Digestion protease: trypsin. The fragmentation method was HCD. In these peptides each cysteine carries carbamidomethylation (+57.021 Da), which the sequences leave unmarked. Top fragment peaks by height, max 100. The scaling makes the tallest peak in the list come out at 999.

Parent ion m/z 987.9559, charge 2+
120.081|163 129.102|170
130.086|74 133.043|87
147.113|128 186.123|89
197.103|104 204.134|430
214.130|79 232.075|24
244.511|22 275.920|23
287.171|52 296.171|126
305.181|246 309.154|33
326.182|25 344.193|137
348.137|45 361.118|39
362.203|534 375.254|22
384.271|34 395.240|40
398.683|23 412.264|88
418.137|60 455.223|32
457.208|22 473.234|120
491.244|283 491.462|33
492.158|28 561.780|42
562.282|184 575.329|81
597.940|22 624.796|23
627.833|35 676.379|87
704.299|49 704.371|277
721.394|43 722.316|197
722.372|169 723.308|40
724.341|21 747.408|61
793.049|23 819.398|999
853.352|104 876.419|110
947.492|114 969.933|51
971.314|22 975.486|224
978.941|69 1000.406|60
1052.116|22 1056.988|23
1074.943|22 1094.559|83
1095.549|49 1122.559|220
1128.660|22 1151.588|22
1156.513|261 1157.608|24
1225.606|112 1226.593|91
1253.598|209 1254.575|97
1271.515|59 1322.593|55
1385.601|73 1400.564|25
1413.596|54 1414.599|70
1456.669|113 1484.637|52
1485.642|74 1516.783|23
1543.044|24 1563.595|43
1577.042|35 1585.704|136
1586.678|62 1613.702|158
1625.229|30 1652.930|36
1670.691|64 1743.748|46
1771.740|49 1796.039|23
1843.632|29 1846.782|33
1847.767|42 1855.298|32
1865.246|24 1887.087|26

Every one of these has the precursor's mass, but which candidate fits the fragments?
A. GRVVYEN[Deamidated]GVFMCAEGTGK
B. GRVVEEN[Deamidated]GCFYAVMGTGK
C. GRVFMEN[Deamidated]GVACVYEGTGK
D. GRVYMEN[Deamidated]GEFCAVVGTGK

Select A (GRVVYEN[Deamidated]GVFMCAEGTGK).

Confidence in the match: confident
Fragment ions:
  120.081 immonium F
  129.102 y1-H2O
  130.086 y1-NH3
  133.043 immonium C(cam)
  147.113 y1
  186.123 y2-H2O
  197.103 b2-NH3
  204.134 y2
  214.130 b2
  232.075 int. CA
  287.171 y3-H2O
  296.171 b3-NH3
  305.181 y3
  344.193 y4-H2O
  361.118 int. CAE
  362.203 y4
  384.271 a4
  395.240 b4-NH3
  412.264 b4
  418.137 int. CAEG
  473.234 y5-H2O
  491.244 y5
  492.158 int. MCAE
  561.780 b10^2+
  562.282 y6
  575.329 b5
  676.379 a6
  704.299 y7-H2O
  704.371 b6
  722.316 y7
  819.398 b7
  853.352 y8
  876.419 b8
  947.492 a9
  975.486 b9
  978.941 p-H2O^2+
  1094.559 a10
  1122.559 b10
  1156.513 y11
  1225.606 a11
  1253.598 b11
  1585.704 a14
  1613.702 b14